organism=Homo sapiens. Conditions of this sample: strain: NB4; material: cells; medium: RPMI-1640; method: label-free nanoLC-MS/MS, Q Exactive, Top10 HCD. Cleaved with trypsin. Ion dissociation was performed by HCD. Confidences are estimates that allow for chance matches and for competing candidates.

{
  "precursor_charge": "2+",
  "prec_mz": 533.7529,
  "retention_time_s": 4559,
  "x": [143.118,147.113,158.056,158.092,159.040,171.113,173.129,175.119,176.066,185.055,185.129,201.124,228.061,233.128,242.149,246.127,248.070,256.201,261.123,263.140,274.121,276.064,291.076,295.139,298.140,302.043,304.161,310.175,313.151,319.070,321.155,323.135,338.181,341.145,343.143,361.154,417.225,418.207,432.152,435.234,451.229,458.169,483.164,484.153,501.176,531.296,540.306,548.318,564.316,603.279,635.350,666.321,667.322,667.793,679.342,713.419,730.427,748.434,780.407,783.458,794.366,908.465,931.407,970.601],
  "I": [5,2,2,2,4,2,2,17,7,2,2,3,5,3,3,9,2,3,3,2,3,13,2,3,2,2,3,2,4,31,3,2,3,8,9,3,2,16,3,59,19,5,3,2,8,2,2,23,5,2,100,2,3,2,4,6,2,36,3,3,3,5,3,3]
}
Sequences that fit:
1. (carb)-DC(cam)LSIPYR	high
Modifications: carbamylation on the N-terminus and carbamidomethylation on C2; Chemical formula: C45H71N13O15S; Mass error: -0.1 ppm; Matched intensity: 71%; Bond coverage: 7 of 7; Protein's organism: Homo sapiens; Order not shown by the fragments: none
Peak assignments:
y1-NH3+: 158.092
b1+: 159.040
int. LS-CO: 173.129
y1+: 175.119
int. LS: 201.124
int. PY-CO: 233.128
int. C(cam)L-CO: 246.127
int. PY: 261.123
int. C(cam)L: 274.121
a2+: 291.076
b2+: 319.070
y2-NH3+: 321.155
y2+: 338.181
int. C(cam)LS-H2O: 343.143
int. C(cam)LS: 361.154
y3-H2O+: 417.225
y3-NH3+: 418.207
b3+: 432.152
y3+: 435.234
b4-H2O+: 501.176
y4-NH3+: 531.296
y4+: 548.318
y5+: 635.350
y6-H2O+: 730.427
y6+: 748.434
y7+: 908.465